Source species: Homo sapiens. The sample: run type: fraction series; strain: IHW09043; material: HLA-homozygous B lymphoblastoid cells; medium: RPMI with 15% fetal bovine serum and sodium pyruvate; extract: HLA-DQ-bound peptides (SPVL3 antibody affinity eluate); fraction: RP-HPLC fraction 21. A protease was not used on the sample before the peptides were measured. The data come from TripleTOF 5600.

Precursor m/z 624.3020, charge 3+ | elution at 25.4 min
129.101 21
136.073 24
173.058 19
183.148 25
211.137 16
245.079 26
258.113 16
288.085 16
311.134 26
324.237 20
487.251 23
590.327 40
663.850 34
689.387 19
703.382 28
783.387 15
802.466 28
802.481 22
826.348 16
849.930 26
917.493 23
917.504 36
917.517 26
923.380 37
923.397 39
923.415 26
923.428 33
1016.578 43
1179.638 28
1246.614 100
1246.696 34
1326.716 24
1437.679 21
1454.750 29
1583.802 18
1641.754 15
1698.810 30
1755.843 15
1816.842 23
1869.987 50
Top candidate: DGDEQFYVDLGRKETV
Reliability: 0.99
Modifications: none; Elemental formula: C81H123N21O30; Monoisotopic mass: 1869.8745 Da; Explained intensity: 39%; Bond coverage: 10 of 15; Species: Homo sapiens; Measured neutral mass: 1869.884 Da; Stretches of unproven order: G11-V16
Fragment ions: 689.39 is y6, 802.48 is y7, 917.50 is y8, 1016.58 is y9, 1179.64 is y10, 590.33 is y10²⁺, 1326.72 is y11, 663.85 is y11²⁺, 1454.75 is y12, 1583.80 is y13, 1698.81 is y14, 849.93 is y14²⁺, 1755.84 is y15, 173.06 is b2, 288.09 is b3, 783.39 is y13-H2O²⁺, 136.07 is imm(Y)